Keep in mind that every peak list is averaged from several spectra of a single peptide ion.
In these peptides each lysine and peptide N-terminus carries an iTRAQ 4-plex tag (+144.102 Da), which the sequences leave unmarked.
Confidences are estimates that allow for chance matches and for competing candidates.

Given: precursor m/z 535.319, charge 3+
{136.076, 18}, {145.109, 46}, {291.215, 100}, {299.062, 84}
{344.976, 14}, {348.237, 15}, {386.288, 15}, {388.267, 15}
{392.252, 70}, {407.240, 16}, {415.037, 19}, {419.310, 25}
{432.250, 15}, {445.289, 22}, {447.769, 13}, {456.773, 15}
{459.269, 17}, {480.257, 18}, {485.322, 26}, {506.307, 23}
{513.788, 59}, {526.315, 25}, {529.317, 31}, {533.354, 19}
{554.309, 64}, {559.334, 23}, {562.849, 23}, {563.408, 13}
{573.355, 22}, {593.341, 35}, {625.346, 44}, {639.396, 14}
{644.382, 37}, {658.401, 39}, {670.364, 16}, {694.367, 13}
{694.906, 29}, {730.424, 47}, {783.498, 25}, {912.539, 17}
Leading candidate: ATYLVEGYKK
Confidence: 0.99
Competing matches: none close
PTMs: only the fixed ones
Formula: C67[13C]9H122N15[15N]3O19
Explained intensity: 43%
Bonds covered: 8 of 9
Residues the ladder does not order: G7-Y8
Assigned peaks:
imm. Y	136.076
cleaved tag	145.109
y1	291.215
y4²⁺	392.252
y5-H2O²⁺	447.769
y5²⁺	456.773
b3	480.257
y6²⁺	506.307
prec-H2O³⁺	529.317
y7²⁺	562.849
y2	563.408
b4	593.341
y8²⁺	644.382
y9²⁺	694.906
y4	783.498
y5	912.539

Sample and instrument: The sample originates from Plasmodium falciparum. Peptide fragmentation: HCD.